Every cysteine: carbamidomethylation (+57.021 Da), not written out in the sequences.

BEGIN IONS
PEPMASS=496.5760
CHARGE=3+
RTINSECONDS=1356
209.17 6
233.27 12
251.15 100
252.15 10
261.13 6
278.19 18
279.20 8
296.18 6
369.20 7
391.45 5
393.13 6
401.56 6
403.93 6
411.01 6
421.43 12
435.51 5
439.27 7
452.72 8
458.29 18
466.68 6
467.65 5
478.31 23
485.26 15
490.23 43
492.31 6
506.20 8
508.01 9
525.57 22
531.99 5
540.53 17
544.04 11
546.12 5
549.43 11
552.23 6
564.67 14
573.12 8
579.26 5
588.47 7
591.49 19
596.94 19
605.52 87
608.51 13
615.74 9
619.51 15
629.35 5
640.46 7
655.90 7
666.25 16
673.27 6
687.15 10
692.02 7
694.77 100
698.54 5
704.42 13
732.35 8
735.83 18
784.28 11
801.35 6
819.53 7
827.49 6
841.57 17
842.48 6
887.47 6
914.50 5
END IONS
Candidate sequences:
#1 DYCAHHLISLMK (99%)
Modifications: only the fixed ones | Formula: C65H102N18O18S2 | Backbone bonds with an ion: 10 of 11 | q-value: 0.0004 | Protein: NADH dehydrogenase [ubiquinone] 1 beta subcomplex subunit 7 (ndub-7, P90789) | Residues whose order the peaks leave open: M11-K12
Identified fragments:
y2 +MK 278.19
y4 +SL 478.31
y5 +I 591.49
y5^2 296.18
y6 +L 704.42
y7 +H 841.57
y7^2 421.43
y8^2 +H 490.23
y9^2 +A 525.57
y10^2 +C 605.52
y11^2 +Y 687.15
y11^3 458.29
b3 +DYC 439.27
b6 +AHH 784.28
b8^2 +LI 506.20
b9^2 +S 549.43
a2 251.15
y7 M+1 842.48

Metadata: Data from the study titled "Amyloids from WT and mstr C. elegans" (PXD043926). The biological material was derived from Caenorhabditis elegans. The study profiles the amyloid proteome of Caenorhabditis elegans, comparing wild-type (N2) worms with an mstr strain. Amyloids were enriched from young adult worms and analysed by bottom-up proteomics. Conditions of this sample: strain: N2; genotype: wild type; material: whole worms; time: young adult; extract: amyloid enrichment (water-recovered, NaCl-precipitated insoluble fraction). Cleaved with trypsin. Precursors were fragmented using HCD; instrument: Orbitrap Fusion Lumos. MS2 resolution: low (0.5 m/z tolerance).